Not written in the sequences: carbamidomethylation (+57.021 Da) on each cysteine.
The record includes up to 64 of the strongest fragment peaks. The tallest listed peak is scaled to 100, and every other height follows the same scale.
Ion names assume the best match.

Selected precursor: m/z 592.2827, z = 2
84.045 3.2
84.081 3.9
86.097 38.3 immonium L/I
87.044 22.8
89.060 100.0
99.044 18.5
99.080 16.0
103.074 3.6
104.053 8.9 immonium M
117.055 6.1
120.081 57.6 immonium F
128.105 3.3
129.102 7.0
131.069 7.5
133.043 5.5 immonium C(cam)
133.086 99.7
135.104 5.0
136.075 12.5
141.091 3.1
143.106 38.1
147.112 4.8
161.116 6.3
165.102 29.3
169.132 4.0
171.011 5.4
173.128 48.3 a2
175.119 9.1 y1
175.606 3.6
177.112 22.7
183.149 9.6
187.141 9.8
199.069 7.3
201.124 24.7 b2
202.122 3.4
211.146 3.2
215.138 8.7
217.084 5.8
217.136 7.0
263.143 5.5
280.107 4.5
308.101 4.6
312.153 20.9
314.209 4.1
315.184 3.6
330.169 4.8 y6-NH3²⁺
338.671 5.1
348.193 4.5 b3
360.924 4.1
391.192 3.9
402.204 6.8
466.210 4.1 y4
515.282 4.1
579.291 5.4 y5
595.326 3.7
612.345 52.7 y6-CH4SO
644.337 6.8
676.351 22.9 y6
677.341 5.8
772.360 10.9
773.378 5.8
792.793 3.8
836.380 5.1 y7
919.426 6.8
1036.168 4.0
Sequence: SLFCPLSM(ox)GR, probability 0.99
PTMs: oxidation on M8
Calculated monoisotopic mass: 1182.5526 Da
Explained intensity: 33%
Backbone bonds with an ion: 6 of 9
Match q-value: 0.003
Source protein: SH2 domain-containing protein 5 (Sh2d5, Q8JZW5)
Location: 384-393
Organism: Mus musculus
Neutral mass: 1182.551 Da
Residues the ladder does not order: S1-L2, S7-G9

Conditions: This one is from Mus musculus. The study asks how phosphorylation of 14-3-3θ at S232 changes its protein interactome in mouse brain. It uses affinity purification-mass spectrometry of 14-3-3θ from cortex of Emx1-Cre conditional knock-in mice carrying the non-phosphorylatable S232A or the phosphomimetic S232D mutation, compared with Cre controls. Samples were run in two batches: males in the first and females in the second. Sample details: material: cerebral cortex; genotype: 14-3-3θ S232A knock-in; sex: female; time: 3 months of age; extract: anti-14-3-3θ immunoprecipitation. Proteins were digested with trypsin. Acquired on LTQ Orbitrap Velos with HCD.